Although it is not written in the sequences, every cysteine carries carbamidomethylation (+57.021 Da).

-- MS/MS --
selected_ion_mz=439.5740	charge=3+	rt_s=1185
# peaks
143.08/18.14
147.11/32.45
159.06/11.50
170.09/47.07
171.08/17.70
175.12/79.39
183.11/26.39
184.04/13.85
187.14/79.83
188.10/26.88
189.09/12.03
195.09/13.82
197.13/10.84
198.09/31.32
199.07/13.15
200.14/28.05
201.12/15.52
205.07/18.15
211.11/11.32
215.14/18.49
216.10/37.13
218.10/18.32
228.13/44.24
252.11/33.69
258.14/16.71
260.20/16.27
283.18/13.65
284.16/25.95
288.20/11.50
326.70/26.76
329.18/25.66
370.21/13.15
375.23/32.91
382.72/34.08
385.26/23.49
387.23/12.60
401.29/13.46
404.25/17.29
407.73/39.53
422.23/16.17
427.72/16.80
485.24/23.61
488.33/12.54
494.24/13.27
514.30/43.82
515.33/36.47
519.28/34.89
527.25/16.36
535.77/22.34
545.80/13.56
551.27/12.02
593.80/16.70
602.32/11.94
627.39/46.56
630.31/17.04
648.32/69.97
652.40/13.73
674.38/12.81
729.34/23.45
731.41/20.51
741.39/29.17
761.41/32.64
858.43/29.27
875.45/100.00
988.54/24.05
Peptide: INTINIEDKEK
Reliability: 99%
Chemical formula: C56H97N15O21; Mass error: +1.4 ppm; Matched intensity: 31%; Bonds covered: 9 of 10; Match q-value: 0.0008; Residues the ladder does not order: K9-E10
Ion assignments: y1 = 147.11, a2 = 200.14, b2-NH3 = 211.11, b2 = 228.13, y2-H2O = 258.14, b3 = 329.18, y3-NH3 = 387.23, y3 = 404.25, y4 = 519.28, y10-NH3^2 = 593.80, y10^2 = 602.32, y5-H2O = 630.31, y5 = 648.32, y6 = 761.41, y7-NH3 = 858.43, y7 = 875.45, y8 = 988.54

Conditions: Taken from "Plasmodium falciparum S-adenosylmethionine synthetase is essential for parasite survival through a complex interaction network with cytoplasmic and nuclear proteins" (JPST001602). Conditions of this sample: organism: Plasmodium falciparum; strain: NF54; extract: streptavidin pull-down of biotinylated proteins; method: nanoLC-MS/MS Orbitrap Exploris 480 DDA positive mode. Proteolytic enzyme: trypsin. MS/MS fragmentation: HCD.